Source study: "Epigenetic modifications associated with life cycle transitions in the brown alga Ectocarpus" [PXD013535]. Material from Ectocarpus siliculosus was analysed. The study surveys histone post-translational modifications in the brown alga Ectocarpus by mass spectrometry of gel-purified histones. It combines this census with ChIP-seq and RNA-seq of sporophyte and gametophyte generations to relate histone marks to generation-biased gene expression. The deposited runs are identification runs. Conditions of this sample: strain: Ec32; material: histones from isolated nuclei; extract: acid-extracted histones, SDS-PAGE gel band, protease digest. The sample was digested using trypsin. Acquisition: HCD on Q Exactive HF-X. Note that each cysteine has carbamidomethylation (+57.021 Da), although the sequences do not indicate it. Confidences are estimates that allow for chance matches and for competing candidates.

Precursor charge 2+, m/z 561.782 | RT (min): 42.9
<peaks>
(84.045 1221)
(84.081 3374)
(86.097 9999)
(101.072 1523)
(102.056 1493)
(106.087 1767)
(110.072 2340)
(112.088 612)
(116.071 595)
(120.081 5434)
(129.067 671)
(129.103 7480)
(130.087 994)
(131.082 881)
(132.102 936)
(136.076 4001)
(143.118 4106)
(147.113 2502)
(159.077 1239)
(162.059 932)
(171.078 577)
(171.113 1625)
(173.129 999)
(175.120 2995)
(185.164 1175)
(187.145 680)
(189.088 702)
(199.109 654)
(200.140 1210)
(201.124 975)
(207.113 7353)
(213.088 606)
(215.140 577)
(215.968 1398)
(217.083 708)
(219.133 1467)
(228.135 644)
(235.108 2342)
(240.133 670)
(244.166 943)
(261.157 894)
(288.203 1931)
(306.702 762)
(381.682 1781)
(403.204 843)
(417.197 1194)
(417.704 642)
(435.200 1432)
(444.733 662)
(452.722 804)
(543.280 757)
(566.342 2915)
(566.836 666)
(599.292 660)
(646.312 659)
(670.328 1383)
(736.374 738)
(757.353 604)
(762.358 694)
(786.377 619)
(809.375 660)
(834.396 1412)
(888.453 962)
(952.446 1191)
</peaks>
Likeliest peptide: SFFKDHAASL
Confidence: uncertain, 50%
Matched peaks: L/I immonium (86.097) | a2 (207.113) | F immonium (120.081) | K-NH3 immonium (84.081) | b2 (235.108) | H immonium (110.072) | b6++ (381.682) | y2 (219.133) | b7++ (417.197) | y2-H2O (201.124) | y8 (888.453) | y1 (132.102) | b8++ (452.722) | b6 (762.358) | y8++ (444.733)